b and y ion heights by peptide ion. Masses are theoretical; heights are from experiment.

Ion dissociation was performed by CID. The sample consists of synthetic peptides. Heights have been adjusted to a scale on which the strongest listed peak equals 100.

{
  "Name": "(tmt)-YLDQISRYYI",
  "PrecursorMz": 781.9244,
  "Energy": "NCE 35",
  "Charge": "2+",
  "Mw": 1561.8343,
  "peaks": [[295.165,2,"y2"],[393.234,13,"b1"],[407.727,2,"y6^2"],[458.229,1,"y3"],[506.318,12,"b2"],[553.314,30,"b7^2"],[614.330,4,"y4"],[621.345,100,"b3"],[634.845,14,"b8^2"],[701.362,10,"y5"],[716.377,61,"b9^2"],[749.403,29,"b4"],[814.446,5,"y6"],[862.487,12,"b5"],[942.504,87,"y7"],[949.519,4,"b6"],[1057.531,13,"y8"],[1105.620,2,"b7"],[1170.615,15,"y9"]]
}

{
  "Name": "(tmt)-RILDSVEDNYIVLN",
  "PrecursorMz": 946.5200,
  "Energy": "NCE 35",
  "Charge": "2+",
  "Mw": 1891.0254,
  "peaks": [[345.213,9,"y3"],[458.297,10,"y4"],[499.355,1,"b2"],[521.808,1,"b7^2"],[579.322,17,"b8^2"],[612.439,3,"b3"],[621.361,1,"y5"],[636.343,9,"b9^2"],[717.875,37,"b10^2"],[727.466,17,"b4"],[735.404,2,"y6"],[774.417,60,"b11^2"],[814.498,28,"b5"],[823.951,100,"b12^2"],[850.430,1,"y7"],[880.493,67,"b13^2"],[913.567,9,"b6"],[1042.609,4,"b7"],[1078.542,1,"y9"],[1157.636,14,"b8"],[1165.573,1,"y10"],[1271.679,3,"b9"],[1434.743,3,"b10"],[1547.827,4,"b11"],[1646.895,2,"b12"]]
}

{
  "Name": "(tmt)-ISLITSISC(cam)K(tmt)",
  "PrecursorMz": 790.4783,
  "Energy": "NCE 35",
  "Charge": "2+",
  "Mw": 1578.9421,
  "peaks": [[343.254,29,"b1"],[376.276,16,"y1"],[412.231,6,"y5^2"],[430.286,39,"b2"],[536.306,23,"y2"],[543.370,58,"b3"],[623.338,72,"y3"],[656.454,67,"b4"],[736.422,27,"y4"],[757.502,40,"b5"],[823.455,45,"y5"],[844.534,19,"b6"],[924.502,100,"y6"],[957.618,11,"b7"],[1037.586,53,"y7"],[1044.650,13,"b8"],[1150.670,20,"y8"],[1204.681,5,"b9"],[1237.702,71,"y9"]]
}

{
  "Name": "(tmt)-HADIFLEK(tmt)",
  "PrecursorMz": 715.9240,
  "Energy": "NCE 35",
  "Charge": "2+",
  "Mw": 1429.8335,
  "peaks": [[367.229,19,"b1"],[376.276,25,"y1"],[438.266,11,"b2"],[505.318,17,"y2"],[553.293,100,"b3"],[618.402,18,"y3"],[666.377,19,"b4"],[765.471,37,"y4"],[813.446,16,"b5"],[878.555,81,"y5"],[926.530,11,"b6"],[993.582,25,"y6"],[1055.572,18,"b7"],[1064.619,35,"y7"]]
}

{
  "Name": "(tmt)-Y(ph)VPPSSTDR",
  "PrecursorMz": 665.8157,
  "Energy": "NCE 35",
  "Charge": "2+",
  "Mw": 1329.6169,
  "peaks": [[290.146,8,"y2"],[331.659,2,"y6^2"],[380.185,1,"y7^2"],[391.194,20,"y3"],[429.719,2,"y8^2"],[473.200,40,"b1"],[478.226,12,"y4"],[565.258,21,"y5"],[572.268,92,"b2"],[669.321,2,"b3"],[759.363,85,"y7"],[766.374,3,"b4"],[853.406,9,"b5"],[858.432,23,"y8"],[940.438,2,"b6"],[1041.486,11,"b7"],[1156.512,100,"b8"]]
}